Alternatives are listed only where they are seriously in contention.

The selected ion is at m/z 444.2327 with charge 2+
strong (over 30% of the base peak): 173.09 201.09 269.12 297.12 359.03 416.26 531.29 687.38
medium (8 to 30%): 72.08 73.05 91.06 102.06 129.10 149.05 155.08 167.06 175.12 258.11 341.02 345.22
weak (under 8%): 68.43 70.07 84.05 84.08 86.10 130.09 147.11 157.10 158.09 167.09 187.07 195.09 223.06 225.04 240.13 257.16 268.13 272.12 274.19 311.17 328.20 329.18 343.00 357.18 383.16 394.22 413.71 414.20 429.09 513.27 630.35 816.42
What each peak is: 72.08 = immonium V; 84.05 = immonium E-H2O; 102.06 = immonium E; 129.10 = int(GV-CO); 157.10 = int(GV); 158.09 = y1-NH3; 173.09 = a2; 175.12 = y1; 187.07 = int(EG); 201.09 = b2; 257.16 = y2-NH3; 258.11 = b3; 272.12 = int(GVD); 274.19 = y2; 328.20 = y3-NH3; 329.18 = a4; 345.22 = y3; 357.18 = b4; 416.26 = y4; 513.27 = y5-H2O; 531.29 = y5; 630.35 = y6; 687.38 = y7; 816.42 = y8
Peptide: AEGVDAAVR
Reliability: 99%
Other contenders: none
Modified residues: none
Formula: C36H62N12O14
Cleavages seen: 8 of 8
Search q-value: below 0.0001
From protein: Low-CO2 inducible protein LCIC (LciC, Q75NZ1)
Residues: 215-223
Protein's organism: Chlamydomonas reinhardtii
Precursor neutral mass: 886.451 Da
Order taken from the database: none

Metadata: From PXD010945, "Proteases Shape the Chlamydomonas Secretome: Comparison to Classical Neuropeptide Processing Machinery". organism=Chlamydomonas reinhardtii. The sample: material: soluble secretome of mating gametes; extract: SDS-PAGE gel slice, tryptic digest. The protein sample was treated with trypsin for digestion. Analysis was carried out on Orbitrap Fusion.